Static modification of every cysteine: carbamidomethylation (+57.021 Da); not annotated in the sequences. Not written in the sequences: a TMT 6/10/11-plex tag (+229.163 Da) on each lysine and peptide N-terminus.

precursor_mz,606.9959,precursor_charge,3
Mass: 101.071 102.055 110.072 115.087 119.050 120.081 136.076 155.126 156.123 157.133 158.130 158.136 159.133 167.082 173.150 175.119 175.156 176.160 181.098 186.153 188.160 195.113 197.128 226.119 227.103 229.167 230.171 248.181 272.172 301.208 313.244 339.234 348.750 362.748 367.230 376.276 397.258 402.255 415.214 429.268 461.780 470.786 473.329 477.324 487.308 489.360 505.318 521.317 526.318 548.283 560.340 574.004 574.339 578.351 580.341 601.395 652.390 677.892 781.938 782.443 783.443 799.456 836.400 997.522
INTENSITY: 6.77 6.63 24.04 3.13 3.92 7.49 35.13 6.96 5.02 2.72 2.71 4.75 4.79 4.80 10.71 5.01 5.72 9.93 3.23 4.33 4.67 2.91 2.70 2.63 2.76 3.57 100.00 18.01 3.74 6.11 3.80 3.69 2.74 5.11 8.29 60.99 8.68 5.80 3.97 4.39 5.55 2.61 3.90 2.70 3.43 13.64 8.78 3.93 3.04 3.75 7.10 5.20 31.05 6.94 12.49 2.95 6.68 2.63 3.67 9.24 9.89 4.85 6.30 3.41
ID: HKS[Phospho]EFFEK 0.99
PTMs: phosphorylation on S3
Chemical formula: C73[13C]12H131N15[15N]3O23P
Calculated monoisotopic mass: 1817.9686 Da
Cleavages seen: 6 of 7
Source protein: Damage-control phosphatase ARMT1 (ARMT1, Q9H993)
Order not fixed by the main ion series: S3-E4
Fragment assignments: 102.055: immonium E, 110.072: immonium H, 120.081: immonium F, 230.171: cleaved tag, 339.234: a1, 362.748: b2^2, 367.230: b1, 376.276: y1, 397.258: b3-H3PO4^2, 461.780: b4-H3PO4^2, 487.308: y2-H2O, 505.318: y2, 574.339: precursor-H3PO4^3, 652.390: y3, 677.892: y7-H3PO4^2, 799.456: y4, 997.522: y6-H3PO4

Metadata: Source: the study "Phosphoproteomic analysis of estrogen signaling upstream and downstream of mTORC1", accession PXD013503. In terms of species, the sample is from Homo sapiens. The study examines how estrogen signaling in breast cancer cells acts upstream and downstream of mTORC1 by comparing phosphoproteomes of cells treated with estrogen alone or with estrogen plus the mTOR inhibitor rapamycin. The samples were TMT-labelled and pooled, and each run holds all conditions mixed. Conditions of this sample: strain: MCF-7; material: cells; mixed conditions: estrogen; estrogen plus rapamycin. Mass spectrometer: Q Exactive.